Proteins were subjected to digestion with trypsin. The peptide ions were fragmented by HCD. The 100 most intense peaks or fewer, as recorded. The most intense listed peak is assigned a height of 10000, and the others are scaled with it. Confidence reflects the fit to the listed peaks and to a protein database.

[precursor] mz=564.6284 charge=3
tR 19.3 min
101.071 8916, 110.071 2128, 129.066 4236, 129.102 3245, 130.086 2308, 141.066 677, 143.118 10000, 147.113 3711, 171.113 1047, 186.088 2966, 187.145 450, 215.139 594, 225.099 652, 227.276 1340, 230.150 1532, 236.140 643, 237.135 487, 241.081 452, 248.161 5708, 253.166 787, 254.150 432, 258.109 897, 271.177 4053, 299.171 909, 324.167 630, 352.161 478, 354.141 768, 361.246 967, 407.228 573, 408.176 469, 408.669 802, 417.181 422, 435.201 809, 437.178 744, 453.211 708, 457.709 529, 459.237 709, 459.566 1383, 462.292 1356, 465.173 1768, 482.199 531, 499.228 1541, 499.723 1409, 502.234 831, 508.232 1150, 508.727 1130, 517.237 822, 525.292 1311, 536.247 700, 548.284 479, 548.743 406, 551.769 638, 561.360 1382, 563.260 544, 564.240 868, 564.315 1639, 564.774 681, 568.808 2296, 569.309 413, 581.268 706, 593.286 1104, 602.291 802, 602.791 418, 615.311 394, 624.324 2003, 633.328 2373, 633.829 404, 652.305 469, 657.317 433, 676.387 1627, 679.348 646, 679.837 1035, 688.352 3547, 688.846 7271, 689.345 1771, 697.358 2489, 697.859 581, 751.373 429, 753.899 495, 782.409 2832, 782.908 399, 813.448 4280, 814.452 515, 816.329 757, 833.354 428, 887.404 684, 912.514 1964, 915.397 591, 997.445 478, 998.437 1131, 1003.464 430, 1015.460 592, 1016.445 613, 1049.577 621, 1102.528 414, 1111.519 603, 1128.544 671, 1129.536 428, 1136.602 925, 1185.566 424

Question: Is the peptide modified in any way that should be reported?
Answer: No modifications to list.

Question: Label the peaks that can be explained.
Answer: y(1) +K at 147.113, y(2) +T at 248.161, y(3) +I at 361.246, y(4) +T at 462.292, y(5) +V at 561.360, y(6) +D at 676.387, y(7) +H at 813.448, y(7)++ at 407.228, y(8) +V at 912.514, y(9) +H at 1049.577, y(9)++ at 525.292, y(10) +S at 1136.602, y(10)++ at 568.808, y(11)++ +E at 633.328, y(12)++ +Q at 697.358, y(13)++ +I at 753.899, y(14)++ +G at 782.409, b(2) +GA at 129.066, b(3) +G at 186.088, b(4) +I at 299.171, y(1)-H2O at 129.102, y(1)-NH3 at 130.086, y(2)-H2O at 230.150, y(11)-H2O++ at 624.324, y(12)-H2O++ at 688.352, y(12)-NH3++ at 688.846, b(13)-H2O++ at 657.317, a(2) at 101.071, a(4) at 271.177, internal GI-CO at 143.118, internal GI at 171.113, internal TI-CO at 187.145, internal TI at 215.139, internal SH at 225.099, internal HV at 237.135, internal QE at 258.109, internal SHV at 324.167, internal VHD at 352.161, internal ESH at 354.141, internal ESHV at 453.211, internal QESH at 482.199, immonium H at 110.071, y(10)++ 13C at 569.309, y(11)++ 13C at 633.829, y(12)-NH3++ 13C at 689.345, y(12)++ 13C at 697.859, y(14)++ 13C at 782.908, y(7) 13C at 814.452

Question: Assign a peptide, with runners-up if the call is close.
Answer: GAGIQESHVHDVTITK
Certainty: 99%

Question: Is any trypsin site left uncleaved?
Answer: Count: 0.

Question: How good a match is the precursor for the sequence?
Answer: The theoretical value, m/z 564.6286, yields a relative error of -0.3 ppm.

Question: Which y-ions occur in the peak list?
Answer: y1, y2, y3, y4, y5, y6, y7, y8, y9, y10, y11, y12, y13 and y14.

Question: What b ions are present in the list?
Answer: b2, b3 and b4.